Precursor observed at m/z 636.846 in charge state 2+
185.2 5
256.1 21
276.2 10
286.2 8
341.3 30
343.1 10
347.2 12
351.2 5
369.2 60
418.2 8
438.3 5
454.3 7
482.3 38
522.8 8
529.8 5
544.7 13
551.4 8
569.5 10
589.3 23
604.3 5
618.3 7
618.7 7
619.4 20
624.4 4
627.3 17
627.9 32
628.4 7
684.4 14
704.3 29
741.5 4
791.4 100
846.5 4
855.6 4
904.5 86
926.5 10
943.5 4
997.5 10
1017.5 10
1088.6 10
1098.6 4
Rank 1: IAAIISDGNAATR
P(correct): 0.99
Modifications: none | Matched intensity: 85% | Backbone bonds with an ion: 11 of 12 | Protein match: Pyruvate, water dikinase (AB1Y20_008811, A0AB34IRL0) | Residues: 634-646 | Order not shown by the fragments: I1-A2
What each peak is: 276.2 = y2; 347.2 = y3; 418.2 = y4; 589.3 = y6; 704.3 = y7; 791.4 = y8; 904.5 = y9; 1017.5 = y10; 1088.6 = y11; 544.7 = y11++; 185.2 = b2; 256.1 = b3; 369.2 = b4; 482.3 = b5; 569.5 = b6; 684.4 = b7; 741.5 = b8; 855.6 = b9; 926.5 = b10; 997.5 = b11; 1098.6 = b12; 286.2 = y6-H2O++; 351.2 = b4-H2O; 551.4 = b6-H2O; 341.3 = a4; 454.3 = a5; 627.9 = prec-H2O++

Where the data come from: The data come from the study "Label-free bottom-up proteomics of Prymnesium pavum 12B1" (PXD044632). Sample organism: Prymnesium parvum. Conditions of this sample: strain: 12B1; material: lyophilized cell pellet; extract: tryptic peptides (urea/SDS lysate). Digestion enzyme: trypsin. Note that the data were acquired on Orbitrap Fusion with CID fragmentation. Fragments were measured at unit resolution, so match them within 0.5 m/z.